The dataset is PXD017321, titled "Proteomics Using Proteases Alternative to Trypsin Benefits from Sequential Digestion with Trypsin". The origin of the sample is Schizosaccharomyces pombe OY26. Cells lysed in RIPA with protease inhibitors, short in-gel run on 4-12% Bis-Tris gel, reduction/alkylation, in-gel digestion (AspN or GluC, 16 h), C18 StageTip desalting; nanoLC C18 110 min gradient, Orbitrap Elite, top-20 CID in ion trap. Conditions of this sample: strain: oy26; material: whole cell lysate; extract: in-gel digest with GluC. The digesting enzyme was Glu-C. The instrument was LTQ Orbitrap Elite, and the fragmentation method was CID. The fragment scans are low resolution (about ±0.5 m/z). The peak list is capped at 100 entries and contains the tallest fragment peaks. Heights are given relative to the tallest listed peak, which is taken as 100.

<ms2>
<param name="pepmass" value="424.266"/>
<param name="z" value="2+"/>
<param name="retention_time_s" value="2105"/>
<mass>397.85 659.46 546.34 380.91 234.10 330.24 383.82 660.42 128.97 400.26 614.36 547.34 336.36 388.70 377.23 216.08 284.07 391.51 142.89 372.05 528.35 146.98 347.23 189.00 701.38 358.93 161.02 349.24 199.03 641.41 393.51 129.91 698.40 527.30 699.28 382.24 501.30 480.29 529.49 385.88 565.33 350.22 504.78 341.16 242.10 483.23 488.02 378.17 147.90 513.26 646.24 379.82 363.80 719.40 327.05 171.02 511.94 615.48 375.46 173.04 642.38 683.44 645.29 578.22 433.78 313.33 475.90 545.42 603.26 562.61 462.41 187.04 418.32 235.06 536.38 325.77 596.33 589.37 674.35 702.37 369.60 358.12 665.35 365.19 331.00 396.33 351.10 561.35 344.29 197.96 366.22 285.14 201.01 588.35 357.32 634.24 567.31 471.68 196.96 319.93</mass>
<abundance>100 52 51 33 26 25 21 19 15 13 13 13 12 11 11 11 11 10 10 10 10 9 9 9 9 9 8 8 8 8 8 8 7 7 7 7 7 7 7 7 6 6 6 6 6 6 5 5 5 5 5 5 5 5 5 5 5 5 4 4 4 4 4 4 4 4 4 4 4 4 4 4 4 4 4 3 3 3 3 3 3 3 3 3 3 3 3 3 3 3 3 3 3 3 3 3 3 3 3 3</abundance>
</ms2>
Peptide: STLKALSK (prob. 99%)
Elemental formula: C37H70N10O12; Bonds covered: 7 of 7; From protein: Probable acetylornithine aminotransferase, mitochondrial (arg1, O74548); Position in protein: 434-441; Organism: Schizosaccharomyces pombe; Precursor neutral mass: 846.517 Da; Stretches of unproven order: none
Assigned peaks:
y1: 146.98
a2: 161.02
b2-H2O: 171.02
b2: 189.00
y2-H2O: 216.08
y2: 234.10
b3-H2O: 284.07
y6^2+ or y3-NH3: 330.24
y3: 347.23
y7^2+: 380.91
y4-H2O: 400.26
y4: 418.32
b5-H2O: 483.23
b5: 501.30
y5-H2O: 528.35
y5: 546.34
y5 M+1: 547.34
b6-H2O: 596.33
b6: 614.36
b6 M+1: 615.48
y6-H2O: 641.41
y6: 659.46
y6 M+1: 660.42
b7: 701.38
b7 M+1: 702.37